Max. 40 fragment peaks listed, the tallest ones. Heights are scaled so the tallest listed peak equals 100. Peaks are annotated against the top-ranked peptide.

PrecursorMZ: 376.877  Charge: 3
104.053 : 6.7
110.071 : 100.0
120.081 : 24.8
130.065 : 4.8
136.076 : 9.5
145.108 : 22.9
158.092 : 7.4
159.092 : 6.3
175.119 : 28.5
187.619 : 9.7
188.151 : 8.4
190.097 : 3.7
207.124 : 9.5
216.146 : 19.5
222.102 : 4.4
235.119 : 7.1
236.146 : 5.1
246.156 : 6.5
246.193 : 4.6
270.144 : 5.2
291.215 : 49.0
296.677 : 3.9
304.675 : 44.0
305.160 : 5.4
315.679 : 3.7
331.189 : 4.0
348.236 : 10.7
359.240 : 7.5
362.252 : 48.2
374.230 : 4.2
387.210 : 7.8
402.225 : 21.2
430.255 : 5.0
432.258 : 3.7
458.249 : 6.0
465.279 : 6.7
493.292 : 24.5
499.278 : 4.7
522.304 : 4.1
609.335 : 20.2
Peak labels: imm M (104.053), imm H (110.071), tag ion (145.108), imm W (159.092), a(1) (188.151), int. PH-CO (207.124), b(1) (216.146), int. PH (235.119), y(1) (291.215), y(4)++ (315.679), y(2) (362.252), a(2) (374.230), b(2) (402.225), y(3) (493.292), b(3) (499.278)
ID: (+144.10)-AWPHMAK(+144.10) - almost certain, 99%
Elemental formula: C47[13C]6H81N13[15N]2O10S
Calculated monoisotopic mass: 1127.6154 Da
Intensity explained: 58%
Bonds covered: 6 of 6
From protein: Triokinase/FMN cyclase (Tkfc, Q8VC30)
Residues: 335-341
Organism: Mus musculus
Order taken from the database: none

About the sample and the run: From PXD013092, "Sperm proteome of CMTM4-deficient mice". The sample was sourced from Mus musculus. Experimental condition: material: sperm; itraq mix: Cmtm4 knockout and wild type. Digested with trypsin. The instrument in this experiment was Q Exactive.